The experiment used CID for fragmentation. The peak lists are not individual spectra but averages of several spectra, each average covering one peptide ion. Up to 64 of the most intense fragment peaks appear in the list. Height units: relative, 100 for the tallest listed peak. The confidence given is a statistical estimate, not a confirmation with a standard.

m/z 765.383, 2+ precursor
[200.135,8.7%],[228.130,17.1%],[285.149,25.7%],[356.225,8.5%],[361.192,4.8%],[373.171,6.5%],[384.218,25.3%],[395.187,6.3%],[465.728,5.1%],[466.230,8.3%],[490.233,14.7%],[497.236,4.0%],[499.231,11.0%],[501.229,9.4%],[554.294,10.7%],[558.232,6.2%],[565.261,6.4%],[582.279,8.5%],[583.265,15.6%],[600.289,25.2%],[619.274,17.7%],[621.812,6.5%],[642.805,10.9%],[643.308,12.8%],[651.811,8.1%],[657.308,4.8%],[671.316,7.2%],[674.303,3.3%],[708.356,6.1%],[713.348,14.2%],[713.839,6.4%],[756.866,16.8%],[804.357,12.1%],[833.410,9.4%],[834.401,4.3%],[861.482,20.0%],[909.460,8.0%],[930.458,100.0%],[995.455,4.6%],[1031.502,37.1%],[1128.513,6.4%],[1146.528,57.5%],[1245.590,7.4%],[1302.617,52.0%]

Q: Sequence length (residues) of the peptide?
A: The peptide is 13 residues long.

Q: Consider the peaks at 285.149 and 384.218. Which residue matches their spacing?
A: They sit 99.069 apart, and that matches valine (V) (residue mass 99.068).

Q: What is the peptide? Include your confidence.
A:
  NIGVDTPTLEEWR, probability 99%

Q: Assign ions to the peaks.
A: 200.135 a2+; 228.130 b2+; 285.149 b3+; 356.225 a4+; 361.192 y2+; 373.171 internal-GVDT; 384.218 b4+; 465.728 y7++; 490.233 y3+; 565.261 y9-NH3++; 582.279 b6-H2O+; 583.265 b6-NH3+; 600.289 b6+; 619.274 y4+; 642.805 y11-H2O++; 643.308 y11-NH3++; 651.811 y11++; 708.356 y12++; 756.866 p-NH3++; 833.410 y6+; 834.401 y6+ isotope; 930.458 y7+; 1031.502 y8+; 1128.513 y9-H2O+; 1146.528 y9+; 1245.590 y10+; 1302.617 y11+

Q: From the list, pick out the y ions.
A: y2, y3, y4, y6, y7, y8, y9, y10, y11 and y12.

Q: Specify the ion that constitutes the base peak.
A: mz=930.458; ion=y7+; description=the last 7 residues (PTLEEWR), charge 1+

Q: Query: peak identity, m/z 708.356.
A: Ion: y12++. m/z: 708.356. Corresponds to the last 12 residues (IGVDTPTLEEWR), charge 2+.

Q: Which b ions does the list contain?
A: b2, b3, b4 and b6.